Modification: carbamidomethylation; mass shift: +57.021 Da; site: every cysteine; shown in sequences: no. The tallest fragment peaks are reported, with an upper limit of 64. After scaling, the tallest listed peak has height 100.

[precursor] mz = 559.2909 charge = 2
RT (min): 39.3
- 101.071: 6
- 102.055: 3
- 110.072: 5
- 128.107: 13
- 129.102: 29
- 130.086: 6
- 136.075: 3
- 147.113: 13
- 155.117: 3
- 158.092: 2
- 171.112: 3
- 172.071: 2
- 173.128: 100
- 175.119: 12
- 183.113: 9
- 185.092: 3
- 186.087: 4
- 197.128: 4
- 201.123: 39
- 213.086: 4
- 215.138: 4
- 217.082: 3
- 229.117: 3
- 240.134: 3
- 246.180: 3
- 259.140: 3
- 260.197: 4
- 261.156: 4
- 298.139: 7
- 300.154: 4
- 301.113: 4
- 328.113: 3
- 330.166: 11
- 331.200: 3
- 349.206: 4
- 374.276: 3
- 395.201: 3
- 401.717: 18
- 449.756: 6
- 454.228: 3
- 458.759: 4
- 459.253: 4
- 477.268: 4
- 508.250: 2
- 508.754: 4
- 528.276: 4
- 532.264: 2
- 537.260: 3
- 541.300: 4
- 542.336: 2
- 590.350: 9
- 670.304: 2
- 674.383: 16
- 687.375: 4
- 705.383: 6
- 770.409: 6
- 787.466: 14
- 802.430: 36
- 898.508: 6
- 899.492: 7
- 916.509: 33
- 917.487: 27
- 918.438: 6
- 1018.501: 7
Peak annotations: 147.11 y_1 +K | 349.21 y_3 +TT | 477.27 y_4 +Q | 590.35 y_5 +I | 705.38 y_6 +D | 802.43 y_7 +P | 401.72 y_7(2+) | 1018.50 y_9 +TD | 201.12 b_2 +VT | 129.10 y_1-H2O | 130.09 y_1-NH3 | 331.20 y_3-H2O | 459.25 y_4-H2O | 687.38 y_6-H2O | 183.11 b_2-H2O | 298.14 b_3-H2O | 173.13 a_2 | 185.09 int(DP-CO) | 213.09 int(DP) | 217.08 int(TD) | 229.12 int(DI) | 328.11 int(DPD) | 454.23 int(PDIQ) | 101.07 Q immonium
Peptide call: VTDPDIQTTK
Match confidence: high, 99%
Error: +0.9 ppm; Bonds covered: 8 of 9; Source protein: Serpin I2 (Serpini2, Q9JK88); Position in protein: 389-398; Observed mass: 1116.567 Da; Order not shown by the fragments: none
Looks chimeric with: TVEINGEKVK (2+), giving 246.18 y_2 | 330.17 b_3 | 374.28 y_3 | 674.38 y_6 | 787.47 y_7 | 916.51 y_8

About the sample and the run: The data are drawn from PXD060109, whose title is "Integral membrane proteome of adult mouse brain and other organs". Sample: Mus musculus. The sample: genotype: wild type; material: spleen; extract: integral membrane fraction (carbonate-extracted); time: adult. Peptides were produced with trypsin as the protease.